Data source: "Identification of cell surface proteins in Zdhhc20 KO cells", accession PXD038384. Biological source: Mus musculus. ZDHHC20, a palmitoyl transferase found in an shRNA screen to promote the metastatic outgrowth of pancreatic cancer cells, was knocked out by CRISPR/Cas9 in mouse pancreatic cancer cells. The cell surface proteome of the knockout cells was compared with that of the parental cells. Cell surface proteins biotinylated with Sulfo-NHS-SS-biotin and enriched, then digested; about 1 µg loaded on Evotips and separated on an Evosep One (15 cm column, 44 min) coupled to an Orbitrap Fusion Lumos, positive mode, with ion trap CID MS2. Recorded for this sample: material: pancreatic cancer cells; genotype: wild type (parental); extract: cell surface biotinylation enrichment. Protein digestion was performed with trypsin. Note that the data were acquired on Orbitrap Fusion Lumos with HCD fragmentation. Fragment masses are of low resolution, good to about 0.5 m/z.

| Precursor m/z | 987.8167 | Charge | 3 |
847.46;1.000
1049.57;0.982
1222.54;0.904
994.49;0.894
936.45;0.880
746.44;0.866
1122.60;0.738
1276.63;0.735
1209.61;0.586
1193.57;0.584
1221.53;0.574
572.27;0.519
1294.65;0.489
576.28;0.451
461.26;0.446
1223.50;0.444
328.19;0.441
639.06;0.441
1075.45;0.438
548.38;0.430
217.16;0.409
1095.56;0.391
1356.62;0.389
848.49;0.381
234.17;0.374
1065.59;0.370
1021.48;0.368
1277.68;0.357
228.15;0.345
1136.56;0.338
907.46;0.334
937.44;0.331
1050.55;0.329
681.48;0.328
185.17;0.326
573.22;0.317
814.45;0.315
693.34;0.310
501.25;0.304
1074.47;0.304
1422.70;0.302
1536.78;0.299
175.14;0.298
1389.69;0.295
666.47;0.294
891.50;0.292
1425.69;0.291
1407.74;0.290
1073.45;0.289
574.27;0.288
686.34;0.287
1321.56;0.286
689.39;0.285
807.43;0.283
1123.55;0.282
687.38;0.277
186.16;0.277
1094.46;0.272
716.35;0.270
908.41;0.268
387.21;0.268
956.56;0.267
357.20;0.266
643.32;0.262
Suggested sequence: VLDLDHNEISGTIEDTSGAFTGLDNLSK (prob. 99%)
Modifications: none; Error: +1.1 ppm; Explained intensity: 54%; Cleavages seen: 19 of 27; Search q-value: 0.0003; Taxon: Mus musculus; Measured neutral mass: 2960.428 Da
Fragment ions: a2+ = 185.17, y2+ = 234.17, b3+ = 328.19, y4+ = 461.26, y5+ = 576.28, y6+ = 689.39, b6+ = 693.34, y7+ = 746.44, b7+ = 807.43, y8+ = 847.46, y8+ isotope = 848.49, b8+ = 936.45, b8+ isotope = 937.44, y9+ = 994.49, b9+ = 1049.57, b9+ isotope = 1050.55, y10+ = 1065.59, y11+ = 1122.60, y11+ isotope = 1123.55, b10+ = 1136.56, b11+ or b23++ = 1193.57, y12+ = 1209.61, b12-H2O+ = 1276.63, b12-H2O+ isotope = 1277.68, b12+ = 1294.65, b13-H2O+ = 1389.69, b13+ = 1407.74, y14+ = 1425.69, b14+ = 1536.78